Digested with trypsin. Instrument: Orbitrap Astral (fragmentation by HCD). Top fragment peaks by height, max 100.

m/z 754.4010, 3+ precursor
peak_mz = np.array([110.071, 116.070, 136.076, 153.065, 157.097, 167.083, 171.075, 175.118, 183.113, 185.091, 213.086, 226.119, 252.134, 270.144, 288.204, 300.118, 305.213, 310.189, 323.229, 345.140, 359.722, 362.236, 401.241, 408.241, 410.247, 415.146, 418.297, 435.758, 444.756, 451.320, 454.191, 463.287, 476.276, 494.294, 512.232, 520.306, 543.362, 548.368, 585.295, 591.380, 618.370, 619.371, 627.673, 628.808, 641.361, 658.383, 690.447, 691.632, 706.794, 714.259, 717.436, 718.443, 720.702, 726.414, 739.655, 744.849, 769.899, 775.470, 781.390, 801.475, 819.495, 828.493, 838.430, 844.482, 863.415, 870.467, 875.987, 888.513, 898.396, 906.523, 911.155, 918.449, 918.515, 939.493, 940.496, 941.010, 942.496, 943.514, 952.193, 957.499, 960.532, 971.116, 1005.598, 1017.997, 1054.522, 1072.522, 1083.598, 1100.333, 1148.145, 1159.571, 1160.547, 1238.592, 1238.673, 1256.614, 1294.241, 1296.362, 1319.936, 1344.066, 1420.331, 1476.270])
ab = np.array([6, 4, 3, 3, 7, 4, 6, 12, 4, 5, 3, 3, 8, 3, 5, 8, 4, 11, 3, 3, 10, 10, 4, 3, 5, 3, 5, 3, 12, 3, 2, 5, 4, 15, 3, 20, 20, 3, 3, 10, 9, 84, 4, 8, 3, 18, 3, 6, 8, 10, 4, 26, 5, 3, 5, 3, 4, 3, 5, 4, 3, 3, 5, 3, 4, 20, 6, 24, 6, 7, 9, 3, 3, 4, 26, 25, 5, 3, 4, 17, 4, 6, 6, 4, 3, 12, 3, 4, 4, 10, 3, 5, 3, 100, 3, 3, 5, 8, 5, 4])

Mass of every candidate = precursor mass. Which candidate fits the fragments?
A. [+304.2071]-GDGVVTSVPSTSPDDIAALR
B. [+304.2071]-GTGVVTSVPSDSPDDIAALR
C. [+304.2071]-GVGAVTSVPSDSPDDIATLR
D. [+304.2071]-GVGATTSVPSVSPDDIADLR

Best fit: B

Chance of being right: 0.99
Fragment ions: 175.12: y1, 288.20: y2, 543.36: y5, 658.38: y6, 870.47: y8, 957.50: y9, 1072.52: y10, 1159.57: y11, 1256.61: y12, 628.81: y12++, 362.24: b1, 463.29: b2, 520.31: b3, 619.37: b4, 718.44: b5, 819.50: b6, 906.52: b7, 1005.60: b8, 641.36: y6-NH3, 939.49: y9-H2O, 1054.52: y10-H2O, 1238.59: y12-H2O, 801.48: b6-H2O, 888.51: b7-H2O, 591.38: a4, 690.45: a5, 157.10: internal-GV, 167.08: internal-PS-H2O, 185.09: internal-PS, 213.09: internal-PD, 300.12: internal-PSD, 415.15: internal-DSPD, 512.23: internal-PDDIA, 305.21: cleaved tag